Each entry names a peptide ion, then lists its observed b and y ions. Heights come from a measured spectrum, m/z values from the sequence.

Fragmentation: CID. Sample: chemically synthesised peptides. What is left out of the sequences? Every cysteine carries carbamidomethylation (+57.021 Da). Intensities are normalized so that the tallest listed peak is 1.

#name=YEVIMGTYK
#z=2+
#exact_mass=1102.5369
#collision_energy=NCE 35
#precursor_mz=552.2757
- 811.438	1.000 = y7
- 293.113	0.552 = b2
- 712.370	0.427 = y6
- 599.286	0.222 = y5
- 392.182	0.198 = b3
- 468.245	0.135 = y4
- 505.266	0.084 = b4
- 636.306	0.055 = b5
- 940.481	0.041 = y8
- 310.176	0.022 = y2
- 406.223	0.016 = y7++
- 957.439	0.014 = b8
- 794.375	0.013 = b7
- 411.224	0.012 = y3
- 693.328	0.011 = b6
- 470.744	0.006 = y8++
- 300.147	0.002 = y5++
- 356.689	0.001 = y6++

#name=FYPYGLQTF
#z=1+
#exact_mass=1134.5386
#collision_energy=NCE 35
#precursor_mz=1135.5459
- 825.414	1.000 = y7
- 741.361	0.174 = b6
- 869.419	0.170 = b7
- 970.467	0.170 = b8
- 628.277	0.018 = b5
- 988.477	0.018 = y8
- 565.298	0.012 = y5
- 395.193	0.010 = y3
- 571.255	0.010 = b4
- 728.361	0.009 = y6
- 508.277	0.004 = y4
- 408.192	0.002 = b3

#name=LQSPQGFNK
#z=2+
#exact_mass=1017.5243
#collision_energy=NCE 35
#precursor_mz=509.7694
- 777.389	1.000 = y7
- 242.150	0.327 = b2
- 690.357	0.276 = y6
- 329.182	0.116 = b3
- 453.227	0.052 = y8++
- 465.246	0.037 = y4
- 758.383	0.028 = b7
- 261.156	0.027 = y2
- 554.293	0.022 = b5
- 389.198	0.020 = y7++
- 872.426	0.018 = b8
- 593.304	0.011 = y5
- 408.224	0.009 = y3
- 611.315	0.007 = b6
- 905.448	0.006 = y8
- 345.682	0.006 = y6++
- 426.235	0.002 = b4
- 147.113	0.002 = y1
- 297.156	0.001 = y5++
- 233.126	0.001 = y4++

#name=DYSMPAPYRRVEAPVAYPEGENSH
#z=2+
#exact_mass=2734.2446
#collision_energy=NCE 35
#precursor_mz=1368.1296
- 1270.570	1.000 = y12
- 1199.533	0.919 = y11
- 769.311	0.907 = y7
- 1465.689	0.513 = b12
- 932.374	0.289 = y8
- 1003.412	0.265 = y9
- 1336.647	0.261 = b11
- 543.216	0.231 = y5
- 1081.477	0.227 = b9
- 733.348	0.154 = b12++
- 1120.048	0.146 = y20++
- 1237.578	0.127 = b10
- 1654.782	0.106 = y15
- 1536.726	0.105 = b13
- 1498.681	0.075 = y14
- 1032.504	0.074 = b18++
- 1102.480	0.070 = y10
- 987.477	0.069 = y17++
- 1036.003	0.054 = y18++
- 672.258	0.046 = y6
- 1810.883	0.039 = y16
- 1803.885	0.039 = b16
- 1732.848	0.037 = b15
- 1966.948	0.031 = b17
- 1399.612	0.031 = y13
- 925.376	0.029 = b8
- 700.310	0.025 = y13++
- 905.945	0.023 = y16++
- 665.260	0.020 = b6
- 762.313	0.016 = b7
- 749.844	0.015 = y14++
- 486.194	0.012 = y4
- 817.393	0.010 = b14++
- 497.170	0.009 = b4
- 594.223	0.008 = b5
- 1633.779	0.004 = b14
- 1973.946	0.003 = y17

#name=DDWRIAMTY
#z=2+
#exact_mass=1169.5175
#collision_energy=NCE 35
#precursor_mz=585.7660
- 989.451	1.000 = b8
- 495.229	0.772 = b8++
- 888.403	0.770 = b7
- 757.363	0.670 = b6
- 283.129	0.513 = y2
- 414.169	0.397 = y3
- 182.081	0.279 = y1
- 686.326	0.165 = b5
- 573.242	0.117 = b4
- 470.739	0.110 = y7++
- 598.291	0.076 = y5
- 485.206	0.070 = y4
- 754.392	0.052 = y6
- 940.471	0.046 = y7
- 417.140	0.035 = b3
- 444.705	0.025 = b7++
- 231.061	0.018 = b2
- 379.185	0.004 = b6++
- 287.124	0.002 = b4++
- 1055.498	0.001 = y8